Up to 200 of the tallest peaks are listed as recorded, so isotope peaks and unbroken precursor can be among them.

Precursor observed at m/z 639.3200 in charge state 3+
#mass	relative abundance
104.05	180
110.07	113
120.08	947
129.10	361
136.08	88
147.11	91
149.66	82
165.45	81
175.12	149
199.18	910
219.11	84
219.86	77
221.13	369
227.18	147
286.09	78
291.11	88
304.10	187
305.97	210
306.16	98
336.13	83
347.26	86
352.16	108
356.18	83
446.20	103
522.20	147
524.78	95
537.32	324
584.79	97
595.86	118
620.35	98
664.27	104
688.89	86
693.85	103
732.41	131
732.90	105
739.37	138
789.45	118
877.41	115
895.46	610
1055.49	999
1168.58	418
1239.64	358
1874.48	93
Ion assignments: 175.12 y1 +R, 537.32 y4 +SKF, 739.37 y6 +SD, 895.46 y8 +GV, 1055.49 y9 +C(cam), 1168.58 y10 +I, 584.79 y10++, 693.85 y12++ +FA, 227.18 b2 +IL, 199.18 a2, 219.11 internal-FA, 304.10 internal-DGM, 104.05 M immonium, 120.08 F immonium
Interpretation: ILDGMFAIC(cam)GVSDSKFR - very strong
Modifications: carbamidomethylation on C9
Theoretical neutral mass: 1914.9332 Da
Bond coverage: 8 of 16
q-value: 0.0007
Observed mass: 1914.938 Da

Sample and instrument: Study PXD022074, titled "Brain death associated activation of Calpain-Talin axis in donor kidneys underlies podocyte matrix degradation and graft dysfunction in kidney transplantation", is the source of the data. Species of origin: Homo sapiens. Recorded for this sample: run type: fraction series; material: kidney cortex biopsy, pooled; fraction: gel slice 13. For digestion, trypsin was used. The instrument used was Q Exactive HF.